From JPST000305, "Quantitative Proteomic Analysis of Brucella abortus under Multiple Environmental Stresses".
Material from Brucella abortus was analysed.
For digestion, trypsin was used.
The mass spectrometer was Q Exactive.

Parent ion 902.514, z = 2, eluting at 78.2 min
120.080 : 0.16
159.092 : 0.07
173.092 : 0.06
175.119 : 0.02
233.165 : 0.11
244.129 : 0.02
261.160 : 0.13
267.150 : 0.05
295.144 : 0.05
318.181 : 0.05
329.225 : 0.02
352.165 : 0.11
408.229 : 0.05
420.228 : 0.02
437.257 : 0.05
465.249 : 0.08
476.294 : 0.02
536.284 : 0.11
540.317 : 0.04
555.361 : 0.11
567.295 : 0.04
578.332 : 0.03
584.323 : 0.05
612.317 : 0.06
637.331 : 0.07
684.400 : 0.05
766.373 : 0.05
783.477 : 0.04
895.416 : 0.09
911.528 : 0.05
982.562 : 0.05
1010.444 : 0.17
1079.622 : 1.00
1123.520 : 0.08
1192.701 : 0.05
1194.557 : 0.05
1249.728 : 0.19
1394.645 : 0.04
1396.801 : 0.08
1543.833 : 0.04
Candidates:
#1 FIFFGLPAQVEPVLAR | 99%
Mods: none | Chemical formula: C89H134N20O20 | Matched intensity: 72% | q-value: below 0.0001 | Species: Brucella abortus | Order taken from the database: F1-I2, P12-A15
What each peak is: y1 175.12, y5 555.36, y6 684.40, y7 783.48, y8 911.53, y9 982.56, y10 1079.62, y10++ 540.32, y11 1192.70, y12 1249.73, y13 1396.80, y14 1543.83, b2 261.16, b3 408.23, b5 612.32, a2 233.17, a5 584.32, FF-CO internal 267.15, FF internal 295.14, FGL internal 318.18, FFG internal 352.17, IFFG internal 465.25, imm. F 120.08
Likely interfering peptide: TAAYDAAISNWFAEAIDEETPTYR/3 at m/z 902.42, with b2 173.09, b3 244.13, y4 536.28, y5 637.33, y6 766.37, y7 895.42, y8 1010.44, y9 1123.52, y12 1394.65